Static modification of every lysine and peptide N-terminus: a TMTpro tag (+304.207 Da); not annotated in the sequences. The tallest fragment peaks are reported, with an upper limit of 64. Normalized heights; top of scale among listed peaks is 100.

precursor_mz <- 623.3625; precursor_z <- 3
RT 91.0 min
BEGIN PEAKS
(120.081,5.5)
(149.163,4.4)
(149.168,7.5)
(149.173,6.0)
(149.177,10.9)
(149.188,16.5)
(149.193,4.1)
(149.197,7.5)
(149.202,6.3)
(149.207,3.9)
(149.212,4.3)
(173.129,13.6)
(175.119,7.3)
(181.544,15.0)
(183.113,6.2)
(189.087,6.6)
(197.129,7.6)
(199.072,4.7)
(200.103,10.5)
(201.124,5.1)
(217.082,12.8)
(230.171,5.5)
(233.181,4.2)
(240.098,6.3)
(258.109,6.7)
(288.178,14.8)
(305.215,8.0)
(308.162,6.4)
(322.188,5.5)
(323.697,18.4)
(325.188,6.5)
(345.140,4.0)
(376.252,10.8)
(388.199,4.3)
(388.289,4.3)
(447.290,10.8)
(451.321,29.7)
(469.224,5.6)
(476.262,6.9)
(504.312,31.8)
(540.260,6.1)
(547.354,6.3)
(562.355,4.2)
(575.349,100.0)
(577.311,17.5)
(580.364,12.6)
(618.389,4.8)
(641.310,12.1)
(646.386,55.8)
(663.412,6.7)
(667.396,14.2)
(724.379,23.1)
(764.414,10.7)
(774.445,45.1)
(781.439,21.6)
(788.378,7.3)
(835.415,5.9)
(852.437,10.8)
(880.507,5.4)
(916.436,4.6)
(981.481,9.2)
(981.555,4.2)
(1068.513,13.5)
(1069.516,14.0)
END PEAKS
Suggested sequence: AAGAAQLTVNSEK
P(correct): 99%
Alternatives: none close
PTMs: only the fixed ones; Elemental formula: C68[13C]14H140N18[15N]4O26; Mass error: -0.2 ppm; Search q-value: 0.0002; Taxon: Mus musculus; Observed mass: 1867.066 Da; Order taken from the database: none
Identified fragments:
int(TV-CO)	173.129
int(TV-H2O)	183.113
int(SE-CO)	189.087
int(SE-H2O)	199.072
int(AQ)	200.103
int(TV)	201.124
int(SE)	217.082
whole tag	305.215
b1	376.252
b2	447.290
y1	451.321
b3	504.312
a4	547.354
y2-H2O	562.355
b4	575.349
y2	580.364
a5	618.389
b5	646.386
y3	667.396
y4-NH3	764.414
b6	774.445
y4	781.439
y5	880.507
y6	981.555

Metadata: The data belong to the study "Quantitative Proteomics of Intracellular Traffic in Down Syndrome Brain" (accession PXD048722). This sample is of Mus musculus origin. The sample: strain: Ts65Dn x B6C3F1 offspring; material: cerebral cortex synaptic fraction; extract: Triton-insoluble synaptic fraction. The proteins had been digested by trypsin. Data acquired on Orbitrap Fusion.